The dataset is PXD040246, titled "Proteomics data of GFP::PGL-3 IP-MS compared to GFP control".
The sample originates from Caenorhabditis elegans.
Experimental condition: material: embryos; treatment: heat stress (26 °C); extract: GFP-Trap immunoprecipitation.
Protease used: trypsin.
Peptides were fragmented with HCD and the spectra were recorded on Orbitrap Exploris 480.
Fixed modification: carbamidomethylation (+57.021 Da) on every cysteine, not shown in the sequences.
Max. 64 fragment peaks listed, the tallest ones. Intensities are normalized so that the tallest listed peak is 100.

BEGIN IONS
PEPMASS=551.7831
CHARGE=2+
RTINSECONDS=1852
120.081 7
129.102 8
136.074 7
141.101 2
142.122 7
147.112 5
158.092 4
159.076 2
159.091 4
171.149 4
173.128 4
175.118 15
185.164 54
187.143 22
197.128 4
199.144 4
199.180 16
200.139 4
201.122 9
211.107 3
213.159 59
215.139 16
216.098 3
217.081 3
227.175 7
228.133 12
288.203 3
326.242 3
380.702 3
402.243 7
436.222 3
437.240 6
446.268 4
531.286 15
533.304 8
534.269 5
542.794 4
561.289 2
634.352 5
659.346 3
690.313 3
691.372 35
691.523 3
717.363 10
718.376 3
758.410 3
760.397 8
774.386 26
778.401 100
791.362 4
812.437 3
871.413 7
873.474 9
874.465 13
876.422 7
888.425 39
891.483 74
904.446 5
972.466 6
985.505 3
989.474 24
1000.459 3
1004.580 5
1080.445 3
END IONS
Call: ITNGWENIR
ID confidence: confident, 99%
Modifications: none | Calculated monoisotopic mass: 1101.5567 Da | Cleavages seen: 8 of 8 | Protein: Serine/threonine-protein kinase par-4 (par-4, Q9GN62) | Protein positions: 222-230 | Neutral mass: 1101.552 Da | Residues whose order the peaks leave open: none
What each peak is:
158.092,y1-NH3
159.091,W immonium
175.118,y1
187.143,a2
197.128,b2-H2O
215.139,b2
288.203,y2
402.243,y3
531.286,y4
717.363,y5
774.386,y6
888.425,y7
989.474,y8